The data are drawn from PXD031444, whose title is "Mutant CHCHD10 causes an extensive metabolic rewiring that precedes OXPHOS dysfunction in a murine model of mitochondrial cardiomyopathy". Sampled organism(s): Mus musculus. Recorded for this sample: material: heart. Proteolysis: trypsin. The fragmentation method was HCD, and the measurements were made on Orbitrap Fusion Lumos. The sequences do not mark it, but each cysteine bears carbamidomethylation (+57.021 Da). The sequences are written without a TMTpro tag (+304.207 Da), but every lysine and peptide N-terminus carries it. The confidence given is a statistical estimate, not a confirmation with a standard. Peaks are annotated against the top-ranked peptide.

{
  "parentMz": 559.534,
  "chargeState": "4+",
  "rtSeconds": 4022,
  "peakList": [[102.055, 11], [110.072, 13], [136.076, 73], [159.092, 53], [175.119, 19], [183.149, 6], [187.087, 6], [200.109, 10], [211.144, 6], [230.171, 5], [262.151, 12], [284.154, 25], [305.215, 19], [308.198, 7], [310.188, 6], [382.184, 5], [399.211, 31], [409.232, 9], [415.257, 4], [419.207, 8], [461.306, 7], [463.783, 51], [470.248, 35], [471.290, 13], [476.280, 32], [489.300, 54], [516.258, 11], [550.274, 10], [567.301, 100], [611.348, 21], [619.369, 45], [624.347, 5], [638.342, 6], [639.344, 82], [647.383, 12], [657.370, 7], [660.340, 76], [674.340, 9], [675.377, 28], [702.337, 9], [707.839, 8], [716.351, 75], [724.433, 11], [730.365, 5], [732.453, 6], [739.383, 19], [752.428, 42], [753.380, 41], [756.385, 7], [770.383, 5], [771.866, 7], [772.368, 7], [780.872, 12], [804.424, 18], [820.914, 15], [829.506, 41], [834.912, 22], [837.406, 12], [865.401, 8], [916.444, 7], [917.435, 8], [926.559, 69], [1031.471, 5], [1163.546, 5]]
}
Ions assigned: immonium E at 102.055 | immonium H at 110.072 | immonium Y at 136.076 | immonium W at 159.092 | y1 at 175.119 | y3++ at 200.109 | y2 at 262.151 | y5++ at 284.154 | intact tag at 305.215 | y3-NH3 at 382.184 | y3 at 399.211 | int(FRD) at 419.207 | a2 at 461.306 | y4 at 470.248 | b2-H2O at 471.290 | b2 at 489.300 | int(PFRD) at 516.258 | y5-NH3 at 550.274 | y5 at 567.301 | a3 at 647.383 | b3-H2O at 657.370 | b8++ at 660.340 | b3 at 675.377 | int(PFRDW) at 702.337 | y11-NH3++ at 707.839 | y11++ at 716.351 | y6 at 730.365 | b9++ at 753.380 | y12-H2O++ at 771.866 | y12-H2O++ isotope at 772.368 | y12++ at 780.872 | b4 at 804.424 | b10++ at 834.912 | y13-NH3++ at 865.401 | y7 at 916.444 | y14++ at 917.435 | y8 at 1031.471
Best match: PSWEPFRDWYPAHSR 99%
Theoretical neutral mass: 2234.0982 Da
Intensity explained: 62%
Cleavages seen: 12 of 14
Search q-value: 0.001
Protein: Heat shock protein beta-1 (Hspb1, P14602)
Taxon: Mus musculus
Precursor neutral mass: 2234.107 Da
Specificity: one end was not made by the enzyme
Order taken from the database: P5-R7